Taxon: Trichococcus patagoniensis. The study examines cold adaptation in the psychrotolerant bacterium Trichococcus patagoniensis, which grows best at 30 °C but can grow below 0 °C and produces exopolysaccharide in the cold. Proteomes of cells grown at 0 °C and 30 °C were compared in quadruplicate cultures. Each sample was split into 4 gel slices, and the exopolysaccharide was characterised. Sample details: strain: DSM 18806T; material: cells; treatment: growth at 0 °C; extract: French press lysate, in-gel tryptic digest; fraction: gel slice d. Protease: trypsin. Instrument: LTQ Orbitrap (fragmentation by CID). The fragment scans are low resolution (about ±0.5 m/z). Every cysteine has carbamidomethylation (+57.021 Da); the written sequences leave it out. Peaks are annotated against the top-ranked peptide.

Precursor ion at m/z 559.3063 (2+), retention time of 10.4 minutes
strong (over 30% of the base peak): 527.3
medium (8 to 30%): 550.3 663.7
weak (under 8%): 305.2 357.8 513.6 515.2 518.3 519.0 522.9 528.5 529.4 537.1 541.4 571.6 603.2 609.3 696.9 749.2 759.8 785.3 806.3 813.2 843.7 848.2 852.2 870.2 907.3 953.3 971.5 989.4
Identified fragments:
y5	515.2
b5	603.2
b7 +PI	813.2
b8 +G	870.2
b9 +T	971.5
b8-H2O	852.2
precursor-H2O++	550.3
Shortlist:
  LREGM[Oxidation]PIGTK (90%)
Modifications: oxidation on M5; Formula: C47H84N14O15S; Calculated monoisotopic mass: 1116.5961 Da; Share of listed intensity explained: 17%; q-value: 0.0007